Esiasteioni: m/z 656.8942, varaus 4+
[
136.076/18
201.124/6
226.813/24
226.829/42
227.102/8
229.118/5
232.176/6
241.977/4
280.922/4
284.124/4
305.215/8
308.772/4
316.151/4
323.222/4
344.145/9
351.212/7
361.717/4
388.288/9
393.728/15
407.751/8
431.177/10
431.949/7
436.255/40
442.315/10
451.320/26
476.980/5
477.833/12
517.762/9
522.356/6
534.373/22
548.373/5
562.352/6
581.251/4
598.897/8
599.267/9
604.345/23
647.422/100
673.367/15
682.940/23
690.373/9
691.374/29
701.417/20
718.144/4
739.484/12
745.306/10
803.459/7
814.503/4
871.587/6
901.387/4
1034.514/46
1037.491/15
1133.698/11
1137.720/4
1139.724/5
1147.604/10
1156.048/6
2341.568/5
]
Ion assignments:
| m/z | ion |
|---|---|
| 201.124 | internal SL |
| 227.102 | internal PE |
| 229.118 | internal LD |
| 305.215 | tag ion |
| 316.151 | internal SLD |
| 344.145 | internal LDD |
| 431.177 | internal SLDD |
| 431.949 | y6^3 |
| 436.255 | b1 |
| 442.315 | y2^2 |
| 451.320 | y1 |
| 477.833 | y3^2 |
| 534.373 | y4^2 |
| 598.897 | y5^2 |
| 599.267 | internal PASLDD |
| 604.345 | b3 |
| 647.422 | y6^2 |
| 673.367 | b4-H2O |
| 682.940 | y7^2 |
| 691.374 | b4 |
| 739.484 | y8^2 |
| 1034.514 | b7 |
| 1147.604 | b8 |
Best hit: [+304.2071]-MPASLDDLLAPELAK[+304.2071]K[+304.2071], probability 0.99
PTMs: a TMTpro tag on the N-terminus, a TMTpro tag on K15 and a TMTpro tag on K16
Theoretical neutral mass: 2623.5440 Da
Error: +1.4 ppm
Residues the ladder does not order: P2-A3, L5-D7

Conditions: Taxonomy: Bdellovibrio bacteriovorus HD100. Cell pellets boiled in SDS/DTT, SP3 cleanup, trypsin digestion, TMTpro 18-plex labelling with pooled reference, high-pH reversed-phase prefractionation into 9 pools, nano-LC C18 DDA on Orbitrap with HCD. For digestion, trypsin was used. Instrument = Orbitrap Fusion Lumos.